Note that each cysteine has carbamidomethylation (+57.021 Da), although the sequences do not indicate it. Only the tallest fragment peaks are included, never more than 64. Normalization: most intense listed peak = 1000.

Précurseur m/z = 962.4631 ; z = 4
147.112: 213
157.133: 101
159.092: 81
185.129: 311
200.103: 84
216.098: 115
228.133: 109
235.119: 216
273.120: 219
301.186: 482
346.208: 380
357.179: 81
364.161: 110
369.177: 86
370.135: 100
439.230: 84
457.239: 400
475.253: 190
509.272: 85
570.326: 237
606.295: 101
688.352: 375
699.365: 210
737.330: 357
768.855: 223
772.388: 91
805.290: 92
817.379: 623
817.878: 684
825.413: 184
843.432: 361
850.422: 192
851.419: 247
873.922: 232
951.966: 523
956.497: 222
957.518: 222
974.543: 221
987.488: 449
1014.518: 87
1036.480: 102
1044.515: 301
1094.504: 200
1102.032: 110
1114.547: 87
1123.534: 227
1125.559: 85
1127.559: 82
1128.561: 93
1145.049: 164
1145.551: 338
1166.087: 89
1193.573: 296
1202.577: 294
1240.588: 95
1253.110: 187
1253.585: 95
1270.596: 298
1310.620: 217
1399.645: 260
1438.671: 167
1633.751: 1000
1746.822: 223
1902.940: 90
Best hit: IASGQIESGIGGGTDTNSDIAGVLPHEFSWIMMEAQK, high, 99%
Modified residues: none
Formula: C166H260N44O57S2
Calculated mass: 3845.8240 Da
Cleavages seen: 23 of 36
From protein: Acetyl-CoA acetyltransferase (B9G79_08785, A0A1Z3N869)
Position in protein: 108-144
Residues whose order the peaks leave open: I1-A2, S3-Q5, S8-G9, T14-N17, S18-I20, G22-V23, A35-Q36
Fragment assignments: 147.112 [y1], 157.133 [a2], 159.092 [immonium W], 185.129 [b2], 200.103 [internal-AQ], 216.098 [internal-TN], 228.133 [internal-GIG], 235.119 [internal-PH], 273.120 [internal-SGQ], 346.208 [y3], 357.179 [internal-DIAG], 364.161 [internal-PHE], 369.177 [y6++], 439.230 [b5-H2O], 457.239 [b5], 475.253 [y4], 570.326 [b6], 606.295 [y5], 699.365 [b7], 737.330 [y6], 768.855 [y12++], 817.379 [y13++], 817.878 [y13++ isotope], 825.413 [b9-H2O], 843.432 [b9], 850.422 [y7], 873.922 [y14++], 951.966 [y16++], 956.497 [b10], 987.488 [y17++], 1036.480 [y8], 1123.534 [y9], 1127.559 [b13], 1128.561 [b13 isotope], 1145.049 [y20++], 1145.551 [y20++ isotope], 1193.573 [y21-NH3++], 1253.585 [y10-NH3], 1270.596 [y10], 1399.645 [y11], 1633.751 [y13], 1746.822 [y14], 1902.940 [y16]

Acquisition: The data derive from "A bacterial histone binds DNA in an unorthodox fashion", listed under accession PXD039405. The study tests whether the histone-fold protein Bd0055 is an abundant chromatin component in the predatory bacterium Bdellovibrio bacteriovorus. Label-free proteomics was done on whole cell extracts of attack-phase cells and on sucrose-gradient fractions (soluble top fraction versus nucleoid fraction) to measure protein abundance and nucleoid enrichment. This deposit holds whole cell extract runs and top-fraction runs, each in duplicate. Recorded for this sample: organism: Bdellovibrio bacteriovorus; material: cells; extract: whole cell extract; method: Q Exactive, HCD, 120 min gradient. Proteins were proteolysed with trypsin. Tandem mass spectra were obtained by HCD.